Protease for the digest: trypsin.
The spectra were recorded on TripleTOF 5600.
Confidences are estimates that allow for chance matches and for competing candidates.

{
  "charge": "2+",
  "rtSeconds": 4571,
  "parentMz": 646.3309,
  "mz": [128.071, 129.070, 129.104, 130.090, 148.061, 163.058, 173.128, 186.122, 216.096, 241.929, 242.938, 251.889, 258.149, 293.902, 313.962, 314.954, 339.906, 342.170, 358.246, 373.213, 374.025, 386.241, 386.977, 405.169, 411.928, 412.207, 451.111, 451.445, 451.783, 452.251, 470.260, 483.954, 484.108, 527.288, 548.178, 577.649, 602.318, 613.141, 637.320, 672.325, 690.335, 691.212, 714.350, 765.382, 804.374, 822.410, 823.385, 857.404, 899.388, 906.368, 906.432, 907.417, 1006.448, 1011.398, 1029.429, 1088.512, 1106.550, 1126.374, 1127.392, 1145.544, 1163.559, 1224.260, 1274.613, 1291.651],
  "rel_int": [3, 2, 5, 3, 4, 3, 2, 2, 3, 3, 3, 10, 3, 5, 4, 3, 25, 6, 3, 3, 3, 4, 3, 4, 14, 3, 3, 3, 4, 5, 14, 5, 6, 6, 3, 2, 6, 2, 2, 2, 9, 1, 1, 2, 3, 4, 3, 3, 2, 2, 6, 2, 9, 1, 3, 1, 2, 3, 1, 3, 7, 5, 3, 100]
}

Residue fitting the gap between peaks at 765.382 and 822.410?
Delta = 57.028; match: glycine (G) (residue mass 57.021).

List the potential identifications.
  KGSISEYGPPEK - secure

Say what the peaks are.
129.104  y1-H2O
186.122  b2
258.149  y2-H2O
358.246  a4
373.213  y3
386.241  b4
452.251  y4-H2O
470.260  y4
527.288  y5
602.318  b6
637.320  precursor-H2O^2
672.325  y6-H2O
690.335  y6
765.382  b7
804.374  b8-H2O
822.410  b8
906.432  y8
1088.512  y10-H2O
1106.550  y10
1145.544  b11
1163.559  y11
1291.651  precursor

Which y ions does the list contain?
y3, y4, y5, y6, y8, y10 and y11.

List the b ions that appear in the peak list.
b2, b4, b6, b7, b8 and b11.

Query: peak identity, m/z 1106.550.
Peak m/z 1106.550 -> y10: the last 10 residues (SISEYGPPEK), charge 1+.